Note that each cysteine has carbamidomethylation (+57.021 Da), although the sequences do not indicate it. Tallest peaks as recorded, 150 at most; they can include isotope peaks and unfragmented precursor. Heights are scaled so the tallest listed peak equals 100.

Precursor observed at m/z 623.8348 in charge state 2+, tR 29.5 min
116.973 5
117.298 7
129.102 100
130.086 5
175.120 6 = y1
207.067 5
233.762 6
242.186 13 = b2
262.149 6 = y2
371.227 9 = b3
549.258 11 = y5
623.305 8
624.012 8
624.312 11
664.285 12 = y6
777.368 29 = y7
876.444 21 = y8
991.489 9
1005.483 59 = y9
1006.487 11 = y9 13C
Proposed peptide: LKEVLDASESR
Confidence: 99%
Chemical formula: C52H91N15O20 | Theoretical neutral mass: 1245.6565 Da | Matched intensity: 52% | Backbone bonds with an ion: 7 of 10 | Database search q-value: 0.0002 | Protein match: Rootletin (CROCC, Q5TZA2) | Location: 1640-1650 | Taxon: Homo sapiens | Order not fixed by the main ion series: L1-K2, A7-E9

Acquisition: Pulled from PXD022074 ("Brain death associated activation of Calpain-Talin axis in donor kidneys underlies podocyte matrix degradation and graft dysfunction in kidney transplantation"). In terms of species, the sample is from Homo sapiens. Sample conditions: run type: fraction series; material: kidney cortex biopsy, pooled; fraction: gel slice 05. Proteins were cut into peptides with trypsin. Acquisition instrument: Q Exactive HF.